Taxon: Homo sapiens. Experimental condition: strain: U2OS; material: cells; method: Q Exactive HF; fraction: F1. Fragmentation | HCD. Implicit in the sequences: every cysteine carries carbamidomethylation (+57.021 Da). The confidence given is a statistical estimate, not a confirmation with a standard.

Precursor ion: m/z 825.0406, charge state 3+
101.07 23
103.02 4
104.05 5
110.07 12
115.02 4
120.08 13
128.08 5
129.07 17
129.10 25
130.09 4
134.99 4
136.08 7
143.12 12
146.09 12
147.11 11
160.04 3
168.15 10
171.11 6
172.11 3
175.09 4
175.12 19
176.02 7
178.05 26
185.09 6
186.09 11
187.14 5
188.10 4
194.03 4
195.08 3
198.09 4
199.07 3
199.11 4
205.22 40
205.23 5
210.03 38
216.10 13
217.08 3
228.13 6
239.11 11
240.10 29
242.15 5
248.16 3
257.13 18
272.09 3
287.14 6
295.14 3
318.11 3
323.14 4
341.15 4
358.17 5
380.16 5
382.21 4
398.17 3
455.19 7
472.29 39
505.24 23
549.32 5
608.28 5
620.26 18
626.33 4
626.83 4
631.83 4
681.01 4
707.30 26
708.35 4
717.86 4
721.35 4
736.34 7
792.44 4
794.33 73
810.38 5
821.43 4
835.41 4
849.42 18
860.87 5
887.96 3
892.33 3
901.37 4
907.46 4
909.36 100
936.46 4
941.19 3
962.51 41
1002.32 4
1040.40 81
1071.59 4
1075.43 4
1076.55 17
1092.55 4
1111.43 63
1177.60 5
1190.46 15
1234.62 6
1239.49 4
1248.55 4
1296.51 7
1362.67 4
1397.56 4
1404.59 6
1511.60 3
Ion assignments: 101.07 -> a2, 104.05 -> imm. M, 110.07 -> imm. H, 129.07 -> b2, 143.12 -> internal GI-28, 171.11 -> internal GI, 175.12 -> y1, 186.09 -> internal NA, 188.10 -> internal NT-28, 198.09 -> internal NT-18, 199.07 -> internal SE-18, 216.10 -> internal NT, 217.08 -> internal SE, 228.13 -> internal IN, 242.15 -> b3, 257.13 -> internal GQA, 287.14 -> y2-17, 318.11 -> internal AMD, 358.17 -> internal TGQA, 505.24 -> y4, 620.26 -> y5, 707.30 -> y6, 708.35 -> b15-18^2, 736.34 -> b8, 794.33 -> y7, 821.43 -> a9, 849.42 -> b9, 860.87 -> y16-17^2, 892.33 -> y8-17, 909.36 -> y8, 962.51 -> b10, 1040.40 -> y9, 1076.55 -> b11, 1111.43 -> y10, 1177.60 -> b12, 1234.62 -> b13, 1239.49 -> y11, 1296.51 -> y12, 1362.67 -> b14, 1397.56 -> y13, 1511.60 -> y14
Top hit: AGINADGHLINTGQAMDSSDNSER (99%)
Formula: C97H157N33O41S; Explained intensity: 60%; Protein match: Transcription factor Sp3 (SP3, Q02447); Organism: Homo sapiens; Residues whose order the peaks leave open: A1-G2, N4-H8, N21-E23